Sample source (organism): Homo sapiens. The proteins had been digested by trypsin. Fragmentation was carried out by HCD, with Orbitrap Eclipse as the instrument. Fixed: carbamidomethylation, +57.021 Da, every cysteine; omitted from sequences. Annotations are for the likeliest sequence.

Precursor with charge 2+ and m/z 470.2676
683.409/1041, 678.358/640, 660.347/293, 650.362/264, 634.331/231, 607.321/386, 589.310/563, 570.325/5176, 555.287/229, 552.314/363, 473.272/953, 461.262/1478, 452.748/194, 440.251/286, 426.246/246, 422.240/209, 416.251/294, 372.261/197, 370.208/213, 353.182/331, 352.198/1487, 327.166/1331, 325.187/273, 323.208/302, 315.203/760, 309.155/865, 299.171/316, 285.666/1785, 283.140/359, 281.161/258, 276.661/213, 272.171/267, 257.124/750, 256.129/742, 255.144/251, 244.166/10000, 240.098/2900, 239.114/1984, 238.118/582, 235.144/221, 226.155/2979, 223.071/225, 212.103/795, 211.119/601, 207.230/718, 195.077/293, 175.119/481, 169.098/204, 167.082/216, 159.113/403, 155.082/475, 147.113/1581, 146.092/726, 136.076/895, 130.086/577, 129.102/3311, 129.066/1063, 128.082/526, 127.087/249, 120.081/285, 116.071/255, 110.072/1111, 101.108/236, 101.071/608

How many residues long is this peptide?
9 residues.

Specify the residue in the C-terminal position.
Lysine, i.e. K.

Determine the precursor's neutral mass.
Multiplying (m/z − 1.00728) by 2 gives a neutral mass of 938.521 Da.

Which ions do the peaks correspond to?
a1 101.07
imm K 101.11
int PG-CO 127.09
y1-H2O 129.10
y1-NH3 130.09
y1 147.11
int PG 155.08
int AP 169.10
y2-H2O 226.16
int PGT-H2O 238.12
b2-H2O 239.11
b2-NH3 240.10
y2 244.17
int PGT 256.13
b2 257.12
y6-H2O++ 276.66
y6++ 285.67
y3 315.20
int PGTA 327.17
b3-H2O 352.20
b3-NH3 353.18
b3 370.21
y4 416.25
p-H2O++ 461.26
y5 473.27
y6-H2O 552.31
y6 570.33
b6-H2O 607.32
b7-H2O 678.36
y7 683.41

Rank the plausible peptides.
- QQLPGTAPK - 99%